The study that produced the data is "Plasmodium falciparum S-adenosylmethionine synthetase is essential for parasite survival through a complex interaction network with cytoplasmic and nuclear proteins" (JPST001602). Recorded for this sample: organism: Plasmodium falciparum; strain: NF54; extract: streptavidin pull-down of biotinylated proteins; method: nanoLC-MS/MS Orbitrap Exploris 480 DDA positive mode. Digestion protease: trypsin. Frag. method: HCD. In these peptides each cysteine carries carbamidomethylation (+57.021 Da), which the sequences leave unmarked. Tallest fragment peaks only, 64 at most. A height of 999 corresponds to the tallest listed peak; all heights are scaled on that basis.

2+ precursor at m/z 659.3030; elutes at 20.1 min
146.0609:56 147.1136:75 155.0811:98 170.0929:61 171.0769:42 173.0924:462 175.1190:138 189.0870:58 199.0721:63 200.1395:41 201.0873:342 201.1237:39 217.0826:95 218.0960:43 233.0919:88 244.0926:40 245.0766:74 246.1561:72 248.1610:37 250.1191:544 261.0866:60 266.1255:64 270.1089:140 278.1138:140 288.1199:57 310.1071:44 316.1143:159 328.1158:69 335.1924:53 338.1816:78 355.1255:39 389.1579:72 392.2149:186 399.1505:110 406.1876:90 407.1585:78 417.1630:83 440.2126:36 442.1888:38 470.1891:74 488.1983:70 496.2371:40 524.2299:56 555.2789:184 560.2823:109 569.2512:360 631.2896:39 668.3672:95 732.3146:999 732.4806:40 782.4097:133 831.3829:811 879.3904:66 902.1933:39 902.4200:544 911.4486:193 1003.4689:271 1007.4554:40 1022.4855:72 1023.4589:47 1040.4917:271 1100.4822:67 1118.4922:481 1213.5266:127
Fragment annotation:
ion	m/z
y1 +K	147.1136
y2 +T	248.1610
y3 +S	335.1924
y4 +G	392.2149
y5 +Y	555.2789
y6 +L	668.3672
y7 +N	782.4097
y8 +E	911.4486
y9 +E	1040.4917
b2 +NY	278.1138
b3 +E	407.1585
y9-18	1022.4855
y9-17	1023.4589
b2-17	261.0866
a2	250.1191
Putative IDs:
1. NYEENLYGSTK (0.99)
Mods: none
Chemical formula: C57H84N14O22
Calculated mass: 1316.5885 Da
Matched intensity: 23%
Bonds covered: 9 of 10
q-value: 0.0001
Measured neutral mass: 1316.591 Da
Order taken from the database: N1-Y2
Likely interfering peptide: AEDTAVYYCAR, charge 2, m/z 659.79; its peaks: y1 175.1190, b2 201.0873, y2 246.1561, b3 316.1143, y3 406.1876, b4 417.1630, b5 488.1983, y4 569.2512, y5 732.3146, y6 831.3829, y7 902.4200, y8 1003.4689, y9 1118.4922